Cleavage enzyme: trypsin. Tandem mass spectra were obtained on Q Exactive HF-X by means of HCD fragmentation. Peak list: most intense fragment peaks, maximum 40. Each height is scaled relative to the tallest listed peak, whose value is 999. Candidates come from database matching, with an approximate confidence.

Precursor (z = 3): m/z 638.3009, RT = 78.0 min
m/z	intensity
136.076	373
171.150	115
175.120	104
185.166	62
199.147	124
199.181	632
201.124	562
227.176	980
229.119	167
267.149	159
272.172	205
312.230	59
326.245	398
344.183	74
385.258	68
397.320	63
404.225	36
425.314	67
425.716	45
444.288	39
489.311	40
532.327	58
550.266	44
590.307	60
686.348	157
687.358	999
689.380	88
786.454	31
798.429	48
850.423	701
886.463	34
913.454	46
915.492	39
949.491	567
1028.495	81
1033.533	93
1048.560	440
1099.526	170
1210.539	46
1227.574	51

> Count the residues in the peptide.
Number of residues: 15.

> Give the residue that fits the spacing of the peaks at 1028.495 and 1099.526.
The gap comes to 71.031. The residue that fits is alanine (A), residue mass 71.037.

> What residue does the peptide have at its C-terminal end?
Arginine [R].

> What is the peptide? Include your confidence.
DIFFYQADDEHFIPR
Confidence: high

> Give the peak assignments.
136.08 immonium Y
175.12 y1
201.12 a2
229.12 b2
272.17 y2
385.26 y3
532.33 y4
550.27 y9(2+)
798.43 y6
913.45 y7
1028.50 y8
1099.53 y9
1210.54 y10-17
1227.57 y10
Likely co-fragmented peptide: LLVVYPWTQR/2 at m/z 637.87, with b2 227.18, b3 326.25, y3 404.23, b4 425.31, y4 590.31, y5 687.36, y6 850.42, y7 949.49, y8 1048.56